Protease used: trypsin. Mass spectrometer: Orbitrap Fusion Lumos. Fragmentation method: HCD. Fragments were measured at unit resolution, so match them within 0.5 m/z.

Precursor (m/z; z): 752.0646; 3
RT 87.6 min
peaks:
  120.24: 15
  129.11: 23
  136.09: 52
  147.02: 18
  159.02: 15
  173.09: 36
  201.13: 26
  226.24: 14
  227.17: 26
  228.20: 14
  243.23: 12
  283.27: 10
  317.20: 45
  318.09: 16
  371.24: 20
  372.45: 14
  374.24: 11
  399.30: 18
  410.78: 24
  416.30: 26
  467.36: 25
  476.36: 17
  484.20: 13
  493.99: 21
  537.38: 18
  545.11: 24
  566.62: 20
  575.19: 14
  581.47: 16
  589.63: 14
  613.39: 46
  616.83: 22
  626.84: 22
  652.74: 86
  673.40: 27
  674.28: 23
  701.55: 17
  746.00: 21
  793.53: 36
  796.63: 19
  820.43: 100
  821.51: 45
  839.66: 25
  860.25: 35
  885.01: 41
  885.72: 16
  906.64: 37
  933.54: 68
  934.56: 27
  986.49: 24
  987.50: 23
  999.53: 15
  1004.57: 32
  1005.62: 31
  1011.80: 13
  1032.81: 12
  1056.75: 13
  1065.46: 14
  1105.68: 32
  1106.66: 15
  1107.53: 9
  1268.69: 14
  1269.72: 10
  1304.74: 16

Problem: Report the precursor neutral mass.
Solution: Mass (neutral) 2253.172 Da, computed as (m/z − 1.00728) × 3.

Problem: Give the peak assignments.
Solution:
m/z 147.02: y1 +K
m/z 317.20: y3 +GL
m/z 416.30: y4 +V
m/z 673.40: y6 +QE
m/z 820.43: y7 +F
m/z 410.78: y7 2+
m/z 933.54: y8 +L
m/z 1004.57: y9 +A
m/z 1105.68: y10 +T
m/z 1268.69: y11 +Y
m/z 371.24: b3 +NKQ
m/z 484.20: b4 +L
m/z 613.39: b5 +E
m/z 986.49: b8 +PEF
m/z 575.19: b9 2+ +Y
m/z 129.11: y1-H2O
m/z 399.30: y4-NH3
m/z 616.83: b10-H2O 2+
m/z 493.99: b8 2+ or y9-H2O 2+
m/z 136.09: Y immonium
m/z 934.56: y8 isotope
m/z 1106.66: y10 isotope
m/z 1269.72: y11 isotope

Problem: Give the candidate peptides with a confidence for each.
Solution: {"NKQLEPEFYTALFQEVGLK": "99%"}

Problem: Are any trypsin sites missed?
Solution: Yes, 1: after K2.

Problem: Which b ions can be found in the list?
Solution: b3, b4, b5, b8 and b9.

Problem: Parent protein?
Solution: Ral GTPase-activating protein subunit beta (Ralgapb, Q8BQZ4), residues 1462 to 1480.

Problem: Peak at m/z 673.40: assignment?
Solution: m/z 673.40 is labelled y6, which refers to the last 6 residues (QEVGLK), charge 1+.